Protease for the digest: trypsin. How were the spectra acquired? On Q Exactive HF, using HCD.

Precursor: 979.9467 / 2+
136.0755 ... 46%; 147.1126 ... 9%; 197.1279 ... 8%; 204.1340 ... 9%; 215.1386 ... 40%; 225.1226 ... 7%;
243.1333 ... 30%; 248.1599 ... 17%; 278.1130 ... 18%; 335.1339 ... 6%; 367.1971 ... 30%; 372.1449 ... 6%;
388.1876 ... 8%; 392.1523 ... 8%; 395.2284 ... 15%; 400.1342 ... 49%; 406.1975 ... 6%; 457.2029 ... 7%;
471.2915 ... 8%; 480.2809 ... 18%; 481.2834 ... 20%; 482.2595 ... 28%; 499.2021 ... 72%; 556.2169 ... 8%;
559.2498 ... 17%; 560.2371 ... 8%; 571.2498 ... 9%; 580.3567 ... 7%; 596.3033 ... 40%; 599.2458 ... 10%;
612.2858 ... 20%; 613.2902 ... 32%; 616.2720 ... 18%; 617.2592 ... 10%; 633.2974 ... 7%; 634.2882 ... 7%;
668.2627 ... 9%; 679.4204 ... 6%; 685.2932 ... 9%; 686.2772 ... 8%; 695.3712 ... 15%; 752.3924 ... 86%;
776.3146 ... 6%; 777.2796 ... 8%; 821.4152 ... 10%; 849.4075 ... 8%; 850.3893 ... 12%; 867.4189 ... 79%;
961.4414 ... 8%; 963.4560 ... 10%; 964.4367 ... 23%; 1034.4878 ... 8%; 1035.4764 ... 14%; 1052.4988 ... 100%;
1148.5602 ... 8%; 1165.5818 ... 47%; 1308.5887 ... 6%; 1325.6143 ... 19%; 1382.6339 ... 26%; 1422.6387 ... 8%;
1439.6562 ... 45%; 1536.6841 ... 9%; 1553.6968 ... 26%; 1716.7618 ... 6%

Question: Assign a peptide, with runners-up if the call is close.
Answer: ELYNGGC[Carbamidomethyl]LANDGVNSFTK
Confidence in the match: 99%
Alternatives: none close

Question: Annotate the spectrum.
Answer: 136.08 [immonium Y] | 147.11 [y1] | 215.14 [a2] | 225.12 [b2-H2O] | 243.13 [b2] | 248.16 [y2] | 278.11 [internal-YN] | 335.13 [internal-YNG] | 388.19 [b3-H2O] | 395.23 [y3] | 406.20 [b3] | 482.26 [y4] | 559.25 [b5-H2O] | 560.24 [b5-NH3] | 596.30 [y5] | 616.27 [b6-H2O] | 617.26 [b6-NH3] | 634.29 [b6] | 695.37 [y6] | 752.39 [y7] | 777.28 [b7-NH3] | 849.41 [y8-H2O] | 850.39 [y8-NH3] | 867.42 [y8] | 963.46 [y9-H2O] | 964.44 [y9-NH3] | 1034.49 [y10-H2O] | 1035.48 [y10-NH3] | 1052.50 [y10] | 1148.56 [y11-NH3] | 1165.58 [y11] | 1308.59 [y12-NH3] | 1325.61 [y12] | 1382.63 [y13] | 1422.64 [y14-NH3] | 1439.66 [y14] | 1536.68 [y15-NH3] | 1553.70 [y15] | 1716.76 [y16]

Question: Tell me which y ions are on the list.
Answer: y1, y2, y3, y4, y5, y6, y7, y8, y10, y11, y12, y13, y14, y15 and y16.